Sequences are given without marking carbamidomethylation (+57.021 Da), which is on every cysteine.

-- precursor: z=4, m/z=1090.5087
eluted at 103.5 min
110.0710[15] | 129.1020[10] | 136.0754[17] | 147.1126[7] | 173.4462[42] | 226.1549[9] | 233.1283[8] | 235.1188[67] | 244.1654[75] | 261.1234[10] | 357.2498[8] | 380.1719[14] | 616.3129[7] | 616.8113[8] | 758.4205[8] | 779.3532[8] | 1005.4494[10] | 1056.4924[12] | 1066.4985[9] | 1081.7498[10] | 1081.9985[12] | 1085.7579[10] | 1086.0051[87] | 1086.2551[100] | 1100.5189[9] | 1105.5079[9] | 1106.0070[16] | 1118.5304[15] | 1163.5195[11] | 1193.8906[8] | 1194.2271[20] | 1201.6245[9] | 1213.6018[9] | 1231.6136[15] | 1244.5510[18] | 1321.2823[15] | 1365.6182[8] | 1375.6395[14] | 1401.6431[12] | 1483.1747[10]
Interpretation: HPYFYAPELLYYANKYN[+0.9840]GVFQECCQAEDKGACLLPK picked at isotope +1
Confidence in the match: probable, 85%
Next best: another sequence or form (unlikely, 15%)
Matched intensity: 82%
Backbone bonds with an ion: 13 of 35
Neutral mass: 4358.006 Da (M+1 peak)
Fragment annotation: 110.0710 imm H, 129.1020 y(1)-H2O+, 136.0754 imm Y, 147.1126 y(1)+, 226.1549 y(2)-H2O+, 233.1283 int(PY-CO), 235.1188 b(2)+, 244.1654 y(2)+, 261.1234 int(PY), 357.2498 y(3)+, 380.1719 b(3)-H2O+, 616.3129 b(10)++, 616.8113 b(10)++ 13C, 758.4205 y(7)+, 779.3532 b(6)+, 1005.4494 b(8)+, 1066.4985 b(17)-NH3++, 1085.7579 parent-H2O++++, 1086.0051 parent-NH3++++, 1086.2551 parent-NH3++++ 13C, 1100.5189 b(9)-H2O+, 1105.5079 y(19)++, 1106.0070 y(19)++ 13C, 1118.5304 b(9)+, 1193.8906 y(30)+++, 1194.2271 y(30)+++ 13C, 1201.6245 y(11)+, 1213.6018 b(10)-H2O+, 1231.6136 b(10)+, 1244.5510 y(21)++, 1365.6182 y(23)++

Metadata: The sample analysed here came from Homo sapiens. Lyophilized organoid/hydrogel samples extracted in 8 M urea, reduced, alkylated, trypsin digested, C18 desalted; nanoLC (PepMap C18, 2 h gradient) on Orbitrap Fusion, positive DDA with HCD. Recorded for this sample: run type: medium control; material: liver extracellular matrix hydrogel without cells; medium: human liver extracellular matrix hydrogel. The protein sample was treated with trypsin for digestion. Instrument used: Orbitrap Fusion. Fragmentation used: HCD.